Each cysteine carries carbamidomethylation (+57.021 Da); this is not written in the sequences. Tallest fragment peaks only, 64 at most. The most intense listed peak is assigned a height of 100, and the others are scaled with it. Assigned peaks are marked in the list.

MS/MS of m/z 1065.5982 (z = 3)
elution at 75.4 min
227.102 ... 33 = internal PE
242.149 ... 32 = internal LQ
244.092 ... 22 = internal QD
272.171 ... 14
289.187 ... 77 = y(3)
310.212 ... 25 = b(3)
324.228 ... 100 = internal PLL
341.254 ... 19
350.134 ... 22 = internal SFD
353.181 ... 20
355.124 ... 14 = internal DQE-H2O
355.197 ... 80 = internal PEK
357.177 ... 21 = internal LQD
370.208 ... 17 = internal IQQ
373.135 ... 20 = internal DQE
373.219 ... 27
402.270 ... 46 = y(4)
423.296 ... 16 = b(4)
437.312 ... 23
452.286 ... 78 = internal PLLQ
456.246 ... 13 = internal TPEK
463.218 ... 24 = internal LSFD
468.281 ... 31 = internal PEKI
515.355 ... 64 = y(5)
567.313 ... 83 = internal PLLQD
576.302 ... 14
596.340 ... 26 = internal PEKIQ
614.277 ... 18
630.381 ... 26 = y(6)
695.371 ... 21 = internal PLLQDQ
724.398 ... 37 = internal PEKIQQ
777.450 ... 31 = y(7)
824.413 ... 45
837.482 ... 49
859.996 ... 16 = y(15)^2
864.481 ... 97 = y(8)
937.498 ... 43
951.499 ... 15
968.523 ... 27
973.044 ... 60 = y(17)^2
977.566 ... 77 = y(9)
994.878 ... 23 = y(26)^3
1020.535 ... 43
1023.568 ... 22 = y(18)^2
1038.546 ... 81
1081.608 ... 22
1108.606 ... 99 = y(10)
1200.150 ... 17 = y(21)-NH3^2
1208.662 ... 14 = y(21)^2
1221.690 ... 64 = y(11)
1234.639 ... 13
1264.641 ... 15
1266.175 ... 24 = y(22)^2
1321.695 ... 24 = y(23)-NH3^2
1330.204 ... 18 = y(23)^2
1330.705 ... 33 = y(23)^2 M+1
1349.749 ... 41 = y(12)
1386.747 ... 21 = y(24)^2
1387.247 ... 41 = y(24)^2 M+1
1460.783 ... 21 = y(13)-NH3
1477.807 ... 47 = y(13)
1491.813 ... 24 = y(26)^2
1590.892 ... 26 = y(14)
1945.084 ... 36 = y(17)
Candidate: LVPLLQDQELTPEKIQQLMLSFDLLAAK (secure, 99%)
Elemental formula: C146H244N34O43S
Theoretical neutral mass: 3193.7672 Da
Precursor mass error: +1.7 ppm
Explained intensity: 79%
Bonds covered: 21 of 27
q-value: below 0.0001
Neutral mass: 3193.773 Da

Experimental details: Biological source: Aliivibrio salmonicida LFI1238. Sample conditions: strain: LFI1238; medium: minimal medium with 1% beta-chitin as sole carbon source; time: mid-exponential phase. Proteolysis: trypsin. Note that the data were acquired on Q Exactive with HCD fragmentation.